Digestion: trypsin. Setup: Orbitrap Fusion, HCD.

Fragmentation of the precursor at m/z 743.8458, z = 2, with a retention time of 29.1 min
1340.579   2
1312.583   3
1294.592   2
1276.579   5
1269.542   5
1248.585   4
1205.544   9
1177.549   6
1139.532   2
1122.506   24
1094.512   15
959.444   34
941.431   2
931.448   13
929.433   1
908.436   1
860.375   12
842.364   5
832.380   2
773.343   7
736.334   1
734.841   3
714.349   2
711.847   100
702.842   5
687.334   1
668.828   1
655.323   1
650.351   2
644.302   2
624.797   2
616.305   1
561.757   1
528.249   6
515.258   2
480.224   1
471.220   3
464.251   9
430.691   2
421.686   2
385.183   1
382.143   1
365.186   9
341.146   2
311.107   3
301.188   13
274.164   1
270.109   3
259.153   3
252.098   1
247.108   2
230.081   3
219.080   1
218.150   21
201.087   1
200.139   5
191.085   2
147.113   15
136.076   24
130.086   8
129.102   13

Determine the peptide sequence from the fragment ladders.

For the precursor at m/z 743.8458 in charge state 2+, the neutral mass is 1485.677 Da.

y series | from C-terminus | start H2O + H+ (19.018):
y1 147.113: +128.095 = K
y2 218.150: +71.037 = A
y3 365.186: +147.036 = M(+15.99)
y4 528.249: +163.063 = Y
y6 714.349: +186.100 = a mass that would fit S + V
MH+ exceeds the last y ion by 772.34, corresponding to unidentified residues

Beginning at a proton (1.007), read the b ions from the N-terminus:
b2 201.087: +200.080 = a mass that would fit A + E, or C + P
b? 515.258: +314.171 = a mass that would fit K + W
b? 644.302: +129.044 = E
b? 773.343: +129.041 = E
b? 860.375: +87.032 = S
b? 959.444: +99.069 = V
b? 1122.506: +163.062 = Y
b? 1269.542: +147.036 = M(+15.99)
b? 1340.579: +71.037 = A
Beyond the last b ion, up to the whole peptide (MH+, less water): 128.09 = K

Sequence with mass gaps: <gap 200.080><gap 314.171>EESVYM[Oxidation]AK.

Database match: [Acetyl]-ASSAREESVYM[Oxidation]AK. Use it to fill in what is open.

- [Acetyl]-AS: calculated 200.080, observed 200.080
- SAR: calculated 314.170, observed 314.171
The peptide's calculated mass is 1485.677 Da.

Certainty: near certain, 99%
Fragment assignments:
  129.102 y1-H2O
  130.086 y1-NH3
  136.076 imm Y
  147.113 y1
  191.085 int(M[Oxidation]A-CO)
  200.139 y2-H2O
  201.087 b2
  218.150 y2
  219.080 int(M[Oxidation]A)
  270.109 b3-H2O
  301.188 y3-CH4SO
  311.107 int(YM[Oxidation])
  341.146 b4-H2O
  365.186 y3
  382.143 int(YM[Oxidation]A)
  421.686 b8-H2O 2+
  430.691 b8 2+
  464.251 y4-CH4SO
  471.220 b9-H2O 2+
  480.224 b9 2+
  515.258 b5
  528.249 y4
  561.757 b10 2+
  616.305 a6
  644.302 b6
  650.351 y6-CH4SO
  711.847 precursor-CH4SO 2+
  714.349 y6
  734.841 precursor-H2O 2+
  773.343 b7
  832.380 a8
  842.364 b8-H2O
  860.375 b8
  908.436 y8-CH4SO
  931.448 a9
  941.431 b9-H2O
  959.444 b9
  1094.512 a10
  1122.506 b10
  1205.544 b11-CH4SO
  1269.542 b11
  1276.579 b12-CH4SO
  1312.583 a12
  1340.579 b12